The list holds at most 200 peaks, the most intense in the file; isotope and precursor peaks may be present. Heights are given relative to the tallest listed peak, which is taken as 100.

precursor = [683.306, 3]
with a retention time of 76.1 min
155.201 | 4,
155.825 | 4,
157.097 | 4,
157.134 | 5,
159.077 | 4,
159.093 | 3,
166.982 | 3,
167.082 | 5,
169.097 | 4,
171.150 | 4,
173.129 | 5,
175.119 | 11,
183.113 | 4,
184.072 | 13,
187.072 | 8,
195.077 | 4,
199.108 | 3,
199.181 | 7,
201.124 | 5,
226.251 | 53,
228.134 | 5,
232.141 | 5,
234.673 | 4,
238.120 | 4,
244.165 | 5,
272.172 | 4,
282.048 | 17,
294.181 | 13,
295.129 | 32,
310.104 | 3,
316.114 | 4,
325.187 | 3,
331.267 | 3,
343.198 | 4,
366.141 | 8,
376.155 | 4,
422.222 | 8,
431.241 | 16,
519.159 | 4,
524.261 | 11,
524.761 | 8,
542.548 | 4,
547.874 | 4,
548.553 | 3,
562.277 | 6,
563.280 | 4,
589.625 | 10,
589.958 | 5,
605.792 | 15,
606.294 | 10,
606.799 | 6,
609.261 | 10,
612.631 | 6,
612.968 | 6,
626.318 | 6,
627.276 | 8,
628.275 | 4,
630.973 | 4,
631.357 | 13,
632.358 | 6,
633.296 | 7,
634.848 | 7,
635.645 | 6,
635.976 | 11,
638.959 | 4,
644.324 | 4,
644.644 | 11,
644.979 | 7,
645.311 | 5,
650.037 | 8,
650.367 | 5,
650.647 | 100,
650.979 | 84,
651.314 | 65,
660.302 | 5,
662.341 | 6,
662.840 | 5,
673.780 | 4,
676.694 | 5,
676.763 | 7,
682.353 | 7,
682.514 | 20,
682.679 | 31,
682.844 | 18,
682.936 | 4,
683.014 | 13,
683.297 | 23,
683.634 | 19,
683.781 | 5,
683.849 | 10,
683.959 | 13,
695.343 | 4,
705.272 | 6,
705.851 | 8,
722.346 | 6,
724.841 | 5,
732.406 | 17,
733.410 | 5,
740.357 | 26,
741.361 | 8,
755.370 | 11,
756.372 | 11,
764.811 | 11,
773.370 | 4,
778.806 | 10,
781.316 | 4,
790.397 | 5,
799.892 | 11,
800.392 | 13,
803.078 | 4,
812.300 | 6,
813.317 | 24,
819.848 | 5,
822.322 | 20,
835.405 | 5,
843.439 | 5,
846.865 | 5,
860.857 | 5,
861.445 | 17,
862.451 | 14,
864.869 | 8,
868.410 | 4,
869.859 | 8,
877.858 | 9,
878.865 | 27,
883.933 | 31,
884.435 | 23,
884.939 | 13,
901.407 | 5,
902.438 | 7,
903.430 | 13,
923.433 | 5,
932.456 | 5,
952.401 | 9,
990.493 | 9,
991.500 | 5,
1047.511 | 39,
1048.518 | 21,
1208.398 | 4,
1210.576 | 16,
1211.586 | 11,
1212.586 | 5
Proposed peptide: NS(+79.97)PASTSLYGEETSLHFK
How sure: 99%
Molecular formula: C86H131N22O34P
Calculated monoisotopic mass: 2046.8936 Da
Explained intensity: 51%
Neutral mass: 2046.896 Da
Residues the ladder does not order: N1-S2, S5-T6, S14-L15, F17-K18
Peaks accounted for:
int AS	159.077
int PA	169.097
int SL-CO	173.129
int SL-H2O	183.113
b2-H3PO4	184.072
int GE	187.072
int SL	201.124
b2	282.048
y2	294.181
int GEE	316.114
y7-H2O++	422.222
y3	431.241
b5-H2O	519.159
y9++	524.261
y9++ 13C	524.761
y16+++	589.625
y16+++ 13C	589.958
y10++	605.792
y10++ 13C	606.294
y10++ 13C2	606.799
b7-H3PO4	627.276
b7-H3PO4 13C	628.275
y5	631.357
y5 13C	632.358
precursor-H3PO4+++	650.647
precursor-H3PO4+++ 13C	650.979
precursor-H3PO4+++ 13C2	651.314
y11++	662.341
y11++ 13C	662.840
y12++	705.851
y6	732.406
y6 13C	733.410
b8-H3PO4	740.357
b8-H3PO4 13C	741.361
y14++	799.892
y14++ 13C	800.392
y15++	835.405
y7-H2O	843.439
y7	861.445
y7 13C	862.451
y16++	883.933
y16++ 13C	884.435
y16++ 13C2	884.939
b9-H3PO4	903.430
y8	990.493
y8 13C	991.500
y9	1047.511
y9 13C	1048.518
y10	1210.576
y10 13C	1211.586
y10 13C2	1212.586

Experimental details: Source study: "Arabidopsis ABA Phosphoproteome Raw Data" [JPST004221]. Taxonomy: Arabidopsis thaliana. Sample conditions: strain: Col-0; genotype: wild type; material: shoot; treatment: abscisic acid (ABA); dose: 50 µM; time: 90 min; extract: phosphopeptide enrichment (HAMMOC). The protease here was trypsin. Peptides were fragmented with HCD and the spectra were recorded on Q Exactive.